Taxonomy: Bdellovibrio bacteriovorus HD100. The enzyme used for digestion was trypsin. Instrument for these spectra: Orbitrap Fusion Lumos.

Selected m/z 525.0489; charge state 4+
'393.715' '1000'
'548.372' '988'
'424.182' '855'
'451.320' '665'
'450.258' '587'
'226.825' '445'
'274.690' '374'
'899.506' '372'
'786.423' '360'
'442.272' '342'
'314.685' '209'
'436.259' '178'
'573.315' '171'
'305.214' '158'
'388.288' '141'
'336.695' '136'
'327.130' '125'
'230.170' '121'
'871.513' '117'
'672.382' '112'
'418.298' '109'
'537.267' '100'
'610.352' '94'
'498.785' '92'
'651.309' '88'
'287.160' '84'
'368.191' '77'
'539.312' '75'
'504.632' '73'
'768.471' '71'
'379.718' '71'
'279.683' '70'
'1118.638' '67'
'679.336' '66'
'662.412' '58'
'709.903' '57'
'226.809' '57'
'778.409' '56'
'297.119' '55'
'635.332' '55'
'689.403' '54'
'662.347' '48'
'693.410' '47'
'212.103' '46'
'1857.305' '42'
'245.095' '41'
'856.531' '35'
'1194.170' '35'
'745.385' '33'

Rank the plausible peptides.
[TMTpro]-HMVNLPPNDLNPK[TMTpro] (high, 99%)

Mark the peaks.
212.10 (int. PN) | 274.69 (y2(2+)) | 287.16 (b2(2+)) | 305.21 (tag ion) | 327.13 (int. PND) | 336.70 (b3(2+)) | 393.72 (b4(2+)) | 424.18 (int. PPND) | 442.27 (b1) | 450.26 (b5(2+)) | 451.32 (y1) | 498.79 (b6(2+)) | 537.27 (int. PPNDL) | 548.37 (y2) | 573.32 (b2) | 651.31 (int. PPNDLN) | 662.41 (y3) | 672.38 (b3) | 786.42 (b4) | 871.51 (a5) | 899.51 (b5)